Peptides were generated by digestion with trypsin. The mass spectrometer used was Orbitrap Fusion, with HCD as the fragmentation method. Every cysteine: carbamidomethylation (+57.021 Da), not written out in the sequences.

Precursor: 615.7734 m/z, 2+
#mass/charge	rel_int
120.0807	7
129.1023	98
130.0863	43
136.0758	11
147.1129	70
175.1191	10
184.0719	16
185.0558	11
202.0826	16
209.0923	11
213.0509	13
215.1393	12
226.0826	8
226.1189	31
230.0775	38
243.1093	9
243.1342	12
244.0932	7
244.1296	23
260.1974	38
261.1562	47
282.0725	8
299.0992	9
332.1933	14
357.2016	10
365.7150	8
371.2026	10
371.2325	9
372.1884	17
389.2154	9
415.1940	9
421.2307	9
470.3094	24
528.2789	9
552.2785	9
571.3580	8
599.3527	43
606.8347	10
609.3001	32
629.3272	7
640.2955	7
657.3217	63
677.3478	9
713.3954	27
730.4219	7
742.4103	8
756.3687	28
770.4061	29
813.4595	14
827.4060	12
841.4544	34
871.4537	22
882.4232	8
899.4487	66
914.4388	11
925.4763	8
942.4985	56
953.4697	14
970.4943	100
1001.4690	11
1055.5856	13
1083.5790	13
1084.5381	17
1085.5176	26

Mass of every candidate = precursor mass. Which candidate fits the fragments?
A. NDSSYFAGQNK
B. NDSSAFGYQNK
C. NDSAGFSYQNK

Answer: B, NDSSAFGYQNK. In terms of matched b and y ions, the counts are 7 for A, 10 for B and 7 for C.

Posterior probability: 99%
Identified fragments:
| m/z | ion |
|---|---|
| 147.1129 | y1 |
| 261.1562 | y2 |
| 389.2154 | y3 |
| 552.2785 | y4 |
| 609.3001 | y5 |
| 756.3687 | y6 |
| 827.4060 | y7 |
| 914.4388 | y8 |
| 1001.4690 | y9 |
| 230.0775 | b2 |
| 129.1023 | y1-H2O |
| 130.0863 | y1-NH3 |
| 244.1296 | y2-NH3 |
| 371.2026 | y3-H2O |
| 372.1884 | y3-NH3 |
| 213.0509 | b2-NH3 |
| 299.0992 | b3-H2O |
| 202.0826 | a2 |
| 120.0807 | F immonium |
| 136.0758 | Y immonium |
Further peaks fit a co-eluting peptide: RLTVENQELK (2+, m/z 615.35): y2 260.1974, b4 470.3094, b5 599.3527, b6 713.3954, b7 841.4544, b8 970.4943, b9 1083.5790